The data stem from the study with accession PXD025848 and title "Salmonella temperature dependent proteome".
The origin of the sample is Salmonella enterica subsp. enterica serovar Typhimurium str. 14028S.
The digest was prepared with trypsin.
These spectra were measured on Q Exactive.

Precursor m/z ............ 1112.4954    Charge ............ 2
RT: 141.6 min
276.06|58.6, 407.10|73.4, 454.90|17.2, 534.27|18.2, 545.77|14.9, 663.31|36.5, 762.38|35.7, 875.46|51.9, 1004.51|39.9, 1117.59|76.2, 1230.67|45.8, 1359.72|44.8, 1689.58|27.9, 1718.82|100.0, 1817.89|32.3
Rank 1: C(+57.02)DMVDDEELLELVEMEVR
Confidence in the match: 0.99
Not ruled out: none close
Modifications: carbamidomethylation on C1
Chemical formula: C91H150N22O36S3
Theoretical neutral mass: 2222.9745 Da
Mass error: +0.8 ppm
Matched intensity: 91%
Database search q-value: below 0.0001
Neutral mass: 2222.976 Da
Order taken from the database: C1-D2, D5-E7, M15-R18
Fragment ions: y4 = 534.27, y5 +E = 663.31, y6 +V = 762.38, y7 +L = 875.46, y8 +E = 1004.51, y9 +L = 1117.59, y10 +L = 1230.67, y11 +E = 1359.72, y14 +DDE = 1718.82, y15 +V = 1817.89, b2 +C(+57.02)D = 276.06, b3 +M = 407.10